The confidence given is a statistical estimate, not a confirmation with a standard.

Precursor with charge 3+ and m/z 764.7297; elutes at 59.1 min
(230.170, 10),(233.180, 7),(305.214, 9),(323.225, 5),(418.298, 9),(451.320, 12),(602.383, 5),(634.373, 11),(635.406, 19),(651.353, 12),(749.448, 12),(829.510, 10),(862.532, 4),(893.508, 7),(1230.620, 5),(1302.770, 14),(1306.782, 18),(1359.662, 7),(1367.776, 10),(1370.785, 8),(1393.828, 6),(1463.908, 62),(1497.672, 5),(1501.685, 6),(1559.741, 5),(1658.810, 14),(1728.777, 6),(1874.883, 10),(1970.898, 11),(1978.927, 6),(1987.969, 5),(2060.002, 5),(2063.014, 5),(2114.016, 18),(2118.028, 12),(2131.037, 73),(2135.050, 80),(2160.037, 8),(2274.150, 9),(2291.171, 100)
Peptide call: (tmtpro)-LTDVAEEC(cam)QNNQLK(tmtpro) with a sodium ion in place of a proton (+21.982 Da); the site is not settled - 40%; else anything else - 60%
Measured neutral mass: 2291.167 Da
Peaks accounted for: 305.21 intact tag, 418.30 b1, 451.32 y1, 634.37 b3, 1359.66 y8, 1559.74 y10, 1658.81 y11, 1728.78 b12, 1874.88 y13

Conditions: The origin of the sample is Rattus norvegicus. Sample conditions: material: hippocampus; time: aged (70 weeks old at start); tmt mix: ethanol gavage and water gavage rats; fraction: 20. Digested with trypsin. The instrument used was Q Exactive HF.